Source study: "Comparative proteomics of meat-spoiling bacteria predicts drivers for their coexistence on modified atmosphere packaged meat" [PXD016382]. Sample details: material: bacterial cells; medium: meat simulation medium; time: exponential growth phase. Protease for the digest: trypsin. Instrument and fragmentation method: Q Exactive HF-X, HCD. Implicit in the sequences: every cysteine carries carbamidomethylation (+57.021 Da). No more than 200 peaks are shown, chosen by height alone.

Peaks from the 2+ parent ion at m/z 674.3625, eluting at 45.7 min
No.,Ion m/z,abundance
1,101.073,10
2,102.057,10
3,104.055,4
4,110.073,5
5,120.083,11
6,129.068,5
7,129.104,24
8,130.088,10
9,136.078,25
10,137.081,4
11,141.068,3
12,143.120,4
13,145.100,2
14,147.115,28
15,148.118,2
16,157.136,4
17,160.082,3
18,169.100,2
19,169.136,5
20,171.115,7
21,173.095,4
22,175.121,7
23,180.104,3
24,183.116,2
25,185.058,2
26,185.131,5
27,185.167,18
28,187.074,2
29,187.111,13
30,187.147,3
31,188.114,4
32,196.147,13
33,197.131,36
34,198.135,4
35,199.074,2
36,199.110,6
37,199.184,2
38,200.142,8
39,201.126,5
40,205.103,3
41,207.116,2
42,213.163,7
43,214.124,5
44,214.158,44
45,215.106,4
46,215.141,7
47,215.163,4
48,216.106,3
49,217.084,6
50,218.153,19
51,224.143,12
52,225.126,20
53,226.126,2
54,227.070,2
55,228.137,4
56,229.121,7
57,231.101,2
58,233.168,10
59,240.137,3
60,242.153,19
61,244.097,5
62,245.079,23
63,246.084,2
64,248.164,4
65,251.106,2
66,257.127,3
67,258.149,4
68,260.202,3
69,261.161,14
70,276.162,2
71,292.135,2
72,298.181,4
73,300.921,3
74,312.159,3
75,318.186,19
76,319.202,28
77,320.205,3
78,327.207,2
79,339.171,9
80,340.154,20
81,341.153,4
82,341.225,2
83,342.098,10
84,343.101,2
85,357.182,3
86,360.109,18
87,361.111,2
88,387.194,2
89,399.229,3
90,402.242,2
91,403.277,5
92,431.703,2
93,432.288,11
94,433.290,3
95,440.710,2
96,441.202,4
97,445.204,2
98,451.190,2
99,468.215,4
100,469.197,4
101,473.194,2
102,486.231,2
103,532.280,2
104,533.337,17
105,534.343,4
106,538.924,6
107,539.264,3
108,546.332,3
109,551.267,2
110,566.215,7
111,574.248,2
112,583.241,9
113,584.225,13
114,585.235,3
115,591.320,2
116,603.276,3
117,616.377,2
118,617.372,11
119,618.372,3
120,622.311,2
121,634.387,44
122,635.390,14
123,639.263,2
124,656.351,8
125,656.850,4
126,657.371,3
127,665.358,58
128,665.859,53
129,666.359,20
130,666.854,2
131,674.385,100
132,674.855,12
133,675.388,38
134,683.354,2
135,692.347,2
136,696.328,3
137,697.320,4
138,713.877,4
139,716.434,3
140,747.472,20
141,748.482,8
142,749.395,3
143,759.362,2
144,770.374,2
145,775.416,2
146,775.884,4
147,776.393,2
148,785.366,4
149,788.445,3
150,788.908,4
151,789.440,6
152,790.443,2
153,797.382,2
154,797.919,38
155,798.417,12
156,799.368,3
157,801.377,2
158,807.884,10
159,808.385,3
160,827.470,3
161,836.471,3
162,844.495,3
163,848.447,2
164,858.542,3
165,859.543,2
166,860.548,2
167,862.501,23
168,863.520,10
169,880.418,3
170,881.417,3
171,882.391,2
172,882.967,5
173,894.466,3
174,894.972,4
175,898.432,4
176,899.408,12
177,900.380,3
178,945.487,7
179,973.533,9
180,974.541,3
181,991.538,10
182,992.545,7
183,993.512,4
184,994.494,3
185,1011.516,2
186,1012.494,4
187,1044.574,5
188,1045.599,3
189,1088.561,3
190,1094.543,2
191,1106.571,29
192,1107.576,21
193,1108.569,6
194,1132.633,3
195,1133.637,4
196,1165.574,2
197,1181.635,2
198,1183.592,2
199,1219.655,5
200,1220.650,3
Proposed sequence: QLDEDITTLTAK (prob. 99%)
Theoretical neutral mass: 1346.6929 Da
Mass error: +13.0 ppm
Explained intensity: 54%
Bond coverage: 11 of 11
Measured neutral mass: 1346.710 Da
Assigned peaks: y1 (147.115), y2 (218.153), y3 (319.202), y4 (432.288), y5 (533.337), y6 (634.387), y7 (747.472), y8 (862.501), y9 (991.538), y10 (1106.571), y11 (1219.655), b2 (242.153), b3 (357.182), b4 (486.231), y1-18 (129.104), y1-17 (130.088), y2-18 (200.142), y2-17 (201.126), y6-18 (616.377), y8-18 (844.495), y9-18 (973.533), y10-18 (1088.561), b2-18 (224.143), b2-17 (225.126), b3-18 (339.171), b3-17 (340.154), b4-18 (468.215), b4-17 (469.197), b5-18 (583.241), b5-17 (584.225), b6-18 (696.328), b6-17 (697.320), b7-18 (797.382), b8-18 (898.432), b8-17 (899.408), b9-18 (1011.516), b9-17 (1012.494), b11-18 (1183.592), a1 (101.073), a2 (214.158), prec-18(2+) (665.358), TA-28 internal (145.100), TA internal (173.095), IT-28 internal (187.147), IT-18 internal (197.131), IT internal (215.141), DE-28 internal (217.084), DE-18 internal (227.070), LD internal (229.121), DE internal (245.079), DED-18 internal (342.098), DED internal (360.109), LDED internal (473.194), imm E (102.057), y1 13C (148.118), IT-18 internal 13C (198.135), a2 13C (215.163), DE internal 13C (246.084), y3 13C (320.205), DED-18 internal 13C (343.101), DED internal 13C (361.111), y4 13C (433.290), y5 13C (534.343), y6 13C (635.390), prec-18(2+) 13C (665.859), prec-18(2+) 13C2 (666.359), y7 13C (748.482), y9-18 13C (974.541), y9 13C (992.545), y10 13C (1107.576), y11 13C (1220.650)